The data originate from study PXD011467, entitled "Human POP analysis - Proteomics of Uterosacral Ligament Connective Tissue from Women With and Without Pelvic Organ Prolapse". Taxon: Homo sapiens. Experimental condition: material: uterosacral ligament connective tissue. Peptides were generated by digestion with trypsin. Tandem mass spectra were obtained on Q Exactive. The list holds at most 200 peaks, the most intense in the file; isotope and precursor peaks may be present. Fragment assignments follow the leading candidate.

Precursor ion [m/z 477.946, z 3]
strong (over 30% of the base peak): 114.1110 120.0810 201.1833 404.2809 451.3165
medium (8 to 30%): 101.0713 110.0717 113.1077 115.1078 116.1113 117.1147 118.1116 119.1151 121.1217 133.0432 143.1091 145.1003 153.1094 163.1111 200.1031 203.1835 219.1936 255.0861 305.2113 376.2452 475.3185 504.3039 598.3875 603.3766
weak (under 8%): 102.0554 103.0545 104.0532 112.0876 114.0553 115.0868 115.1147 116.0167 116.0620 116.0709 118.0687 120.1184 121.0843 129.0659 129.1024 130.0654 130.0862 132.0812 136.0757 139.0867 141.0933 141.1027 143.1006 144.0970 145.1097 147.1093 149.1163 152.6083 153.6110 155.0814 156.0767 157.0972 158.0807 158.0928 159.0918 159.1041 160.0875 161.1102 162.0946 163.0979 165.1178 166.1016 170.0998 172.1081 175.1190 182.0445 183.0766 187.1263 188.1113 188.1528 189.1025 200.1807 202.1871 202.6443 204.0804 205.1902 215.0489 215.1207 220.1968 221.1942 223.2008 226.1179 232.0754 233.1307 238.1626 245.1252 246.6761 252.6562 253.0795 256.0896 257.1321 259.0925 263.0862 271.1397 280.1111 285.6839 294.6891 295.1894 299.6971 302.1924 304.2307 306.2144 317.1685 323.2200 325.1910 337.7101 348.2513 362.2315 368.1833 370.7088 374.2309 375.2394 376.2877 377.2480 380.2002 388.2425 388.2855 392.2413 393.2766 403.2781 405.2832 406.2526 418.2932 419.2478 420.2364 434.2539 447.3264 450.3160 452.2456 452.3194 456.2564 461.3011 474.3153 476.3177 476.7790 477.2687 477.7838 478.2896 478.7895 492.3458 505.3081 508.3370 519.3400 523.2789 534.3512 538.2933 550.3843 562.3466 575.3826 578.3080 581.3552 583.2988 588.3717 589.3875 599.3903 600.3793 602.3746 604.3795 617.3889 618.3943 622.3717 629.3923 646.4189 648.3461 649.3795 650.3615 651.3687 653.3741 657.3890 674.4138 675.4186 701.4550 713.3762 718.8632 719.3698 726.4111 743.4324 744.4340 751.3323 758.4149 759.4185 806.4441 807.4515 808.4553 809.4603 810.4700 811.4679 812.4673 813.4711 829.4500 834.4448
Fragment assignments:
451.3165	y_1
598.3875	y_2
299.6971	y_2²⁺
758.4149	y_3
829.4500	y_4
404.2809	b_1
475.3185	b_2
603.3766	b_3
674.4138	b_4
834.4448	b_5
581.3552	y_2-NH3
657.3890	b_4-NH3
376.2877	a_1
447.3264	a_2
575.3826	a_3
646.4189	a_4
806.4441	a_5
271.1397	int(AQA)
101.0713	imm(Q)
133.0432	imm(C(cam))
305.2113	whole tag
113.1077	reporter
114.1110	reporter
115.1078	reporter
115.1147	reporter
116.1113	reporter
117.1147	reporter
118.1116	reporter
119.1151	reporter
120.1184	reporter
121.1217	reporter
306.2144	whole tag 13C
405.2832	b_1 13C
452.3194	y_1 13C
476.3177	b_2 13C
599.3903	y_2 13C
604.3795	b_3 13C
675.4186	b_4 13C
759.4185	y_3 13C
807.4515	a_5 13C
Match: [iTRAQ8plex]-VAQAC[Carbamidomethyl]FK[iTRAQ8plex]
Assignment confidence: 99%
Calculated mass: 1430.8165 Da
Cleavages seen: 6 of 6
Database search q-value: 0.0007
Protein: Cornulin (CRNN, Q9UBG3)
Residues: 81-87
Taxon: Homo sapiens
Observed mass: 1430.816 Da